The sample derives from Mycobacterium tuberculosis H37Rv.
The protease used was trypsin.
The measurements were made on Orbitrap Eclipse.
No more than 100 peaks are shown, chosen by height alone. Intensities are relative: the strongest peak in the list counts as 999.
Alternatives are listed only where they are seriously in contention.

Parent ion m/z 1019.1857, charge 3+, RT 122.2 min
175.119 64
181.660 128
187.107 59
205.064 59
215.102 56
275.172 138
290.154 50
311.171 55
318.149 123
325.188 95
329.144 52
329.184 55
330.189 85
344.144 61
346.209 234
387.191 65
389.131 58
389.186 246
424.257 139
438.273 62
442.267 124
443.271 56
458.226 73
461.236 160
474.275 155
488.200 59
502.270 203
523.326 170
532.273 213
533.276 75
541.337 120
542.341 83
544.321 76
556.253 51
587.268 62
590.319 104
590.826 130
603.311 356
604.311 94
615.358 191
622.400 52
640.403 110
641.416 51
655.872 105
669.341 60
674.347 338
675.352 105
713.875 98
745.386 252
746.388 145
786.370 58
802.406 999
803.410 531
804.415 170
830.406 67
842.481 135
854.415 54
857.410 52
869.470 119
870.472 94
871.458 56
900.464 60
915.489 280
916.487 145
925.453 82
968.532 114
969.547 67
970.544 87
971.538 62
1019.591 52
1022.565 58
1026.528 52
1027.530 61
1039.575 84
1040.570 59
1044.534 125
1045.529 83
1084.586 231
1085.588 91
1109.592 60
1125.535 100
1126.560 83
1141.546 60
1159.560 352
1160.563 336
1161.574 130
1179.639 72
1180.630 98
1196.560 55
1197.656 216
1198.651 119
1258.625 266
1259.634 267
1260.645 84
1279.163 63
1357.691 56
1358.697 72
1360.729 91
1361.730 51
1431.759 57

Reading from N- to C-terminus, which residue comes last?
The residue is lysine (K).

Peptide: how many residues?
Residues: 33.

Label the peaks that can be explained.
y3: 275.172
y4: 346.209
y5: 461.236
y6: 532.273
y7: 603.311
y8: 674.347
y9: 745.386
y10: 802.406
y11: 915.489
y12: 1044.534
y13: 1159.560
y14: 1258.625
y15: 1357.691
b5: 442.267
b6: 541.337
b7: 640.403
b9: 869.470
b10: 968.532
b11: 1039.575
b13: 1197.656
y4-NH3: 329.184
y12-H2O: 1026.528
y13-H2O: 1141.546
b4-H2O: 325.188
b5-H2O: 424.257
b6-H2O: 523.326
b7-H2O: 622.400
b12-NH3: 1109.592
b13-H2O: 1179.639
b13-NH3: 1180.630
internal DV-CO: 187.107
internal DV: 215.102
internal VND: 329.144
internal VDE: 344.144
internal SALD: 387.191
internal DASD: 389.131
b5 M+1: 443.271
y6 M+1: 533.276
b6 M+1: 542.341
y7 M+1: 604.311
y8 M+1: 675.352
y9 M+1: 746.388
y10 M+1: 803.410
y10 M+2: 804.415
b9 M+1: 870.472
y11 M+1: 916.487
y12-H2O M+1: 1027.530
b11 M+1: 1040.570
y12 M+1: 1045.529
y13 M+1: 1160.563
y13 M+2: 1161.574
b13 M+1: 1198.651
y14 M+1: 1259.634
y14 M+2: 1260.645
y15 M+1: 1358.697

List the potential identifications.
LGATVVVNDVASALDASDVVDEIGAAAADAGAK (0.99)
Probable second peptide in the scan: M[+15.9949]GLAIPGTNWIGQAAEAYLNQNIAQQLR, 3+, precursor 1019.86. Ions: y1 175.119, b2 205.064, b3 318.149, b4 389.186, b5 502.270, y4 544.321, y5 615.358, y7 842.481, y8 970.544, y9 1084.586, y11 1360.729